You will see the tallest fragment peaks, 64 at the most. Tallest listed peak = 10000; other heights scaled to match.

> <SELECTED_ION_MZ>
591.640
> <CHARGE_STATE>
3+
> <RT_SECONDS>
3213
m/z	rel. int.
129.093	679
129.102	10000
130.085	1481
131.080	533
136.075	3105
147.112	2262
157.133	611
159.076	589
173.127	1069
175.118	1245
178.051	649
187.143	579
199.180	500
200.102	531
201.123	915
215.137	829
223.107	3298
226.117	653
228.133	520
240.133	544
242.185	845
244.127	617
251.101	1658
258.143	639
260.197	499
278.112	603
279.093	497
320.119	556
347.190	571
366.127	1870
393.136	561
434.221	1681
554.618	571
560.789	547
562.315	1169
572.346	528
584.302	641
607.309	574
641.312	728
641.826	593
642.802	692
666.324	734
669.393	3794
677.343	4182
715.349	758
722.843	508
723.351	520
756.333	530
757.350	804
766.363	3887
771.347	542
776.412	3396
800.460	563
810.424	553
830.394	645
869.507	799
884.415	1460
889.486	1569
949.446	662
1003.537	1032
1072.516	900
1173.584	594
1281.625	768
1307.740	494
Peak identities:
* 147.112 = y1
* 347.190 = y3
* 434.221 = y4
* 562.315 = y5
* 677.343 = y6
* 776.412 = y7
* 889.486 = y8
* 1003.537 = y9
* 1281.625 = y11
* 641.312 = y11++
* 722.843 = y12++
* 766.363 = y13++
* 242.185 = b2
* 607.309 = b5
* 884.415 = b7
* 129.102 = y1-H2O
* 130.085 = y1-NH3
* 258.143 = y2-H2O
* 757.350 = y13-H2O++
* 366.127 = int(SYD)
* 393.136 = int(DYN)
* 136.075 = imm. Y
* 723.351 = y12++ isotope
Interpretation: LKSYDYNLVDKSAEK
ID confidence: 99%
Runners-up: none found
Chemical formula: C79H125N19O27; Calculated monoisotopic mass: 1771.8992 Da; Bond coverage: 12 of 14; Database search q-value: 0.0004; Residues whose order the peaks leave open: L1-K2, A13-E14

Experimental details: The sample: organism: bacterioplankton community (unclassified bacteria); material: seawater, 0.2-3 µm filter fraction (free-living bacteria); setting: coastal North Sea, 1 m depth, spring phytoplankton bloom; time: sampling day 7; time of day: 9 pm (late); fraction: gel slice 19. The digestion used trypsin. Run on Q Exactive, fragmented with HCD.